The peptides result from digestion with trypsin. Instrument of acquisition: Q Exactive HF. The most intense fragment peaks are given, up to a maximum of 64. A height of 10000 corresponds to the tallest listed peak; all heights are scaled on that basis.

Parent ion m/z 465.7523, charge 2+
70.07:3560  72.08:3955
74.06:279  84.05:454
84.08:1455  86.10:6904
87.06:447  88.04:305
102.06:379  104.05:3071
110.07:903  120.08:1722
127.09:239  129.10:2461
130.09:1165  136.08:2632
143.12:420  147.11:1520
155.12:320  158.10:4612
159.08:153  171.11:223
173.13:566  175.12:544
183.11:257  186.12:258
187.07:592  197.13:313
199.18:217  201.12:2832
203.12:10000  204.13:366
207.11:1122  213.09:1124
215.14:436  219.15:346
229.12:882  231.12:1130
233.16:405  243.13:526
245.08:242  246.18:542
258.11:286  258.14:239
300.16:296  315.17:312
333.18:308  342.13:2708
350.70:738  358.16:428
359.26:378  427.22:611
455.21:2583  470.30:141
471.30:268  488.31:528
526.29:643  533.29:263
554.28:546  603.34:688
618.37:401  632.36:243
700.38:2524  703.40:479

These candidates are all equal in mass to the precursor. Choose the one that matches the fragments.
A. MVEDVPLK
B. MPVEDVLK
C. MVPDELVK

C - MVPDELVK. The number of matched b and y ions is 4 for A, 3 for B and 8 for C.

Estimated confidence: 0.99
Matched peaks: 70.07 (imm P); 72.08 (imm V); 84.05 (imm E-18); 84.08 (imm K-17); 86.10 (imm L/I); 88.04 (imm D); 102.06 (imm E); 104.05 (imm M); 129.10 (y1-18); 130.09 (y1-17); 147.11 (y1); 197.13 (int. VP); 203.12 (a2); 213.09 (int. PD); 215.14 (int. EL-28); 231.12 (b2); 243.13 (int. EL); 245.08 (int. DE); 246.18 (y2); 342.13 (int. PDE); 350.70 (y6^2); 358.16 (int. DEL); 359.26 (y3); 455.21 (int. PDEL); 470.30 (y4-18); 488.31 (y4); 554.28 (int. PDELV); 603.34 (y5); 700.38 (y6)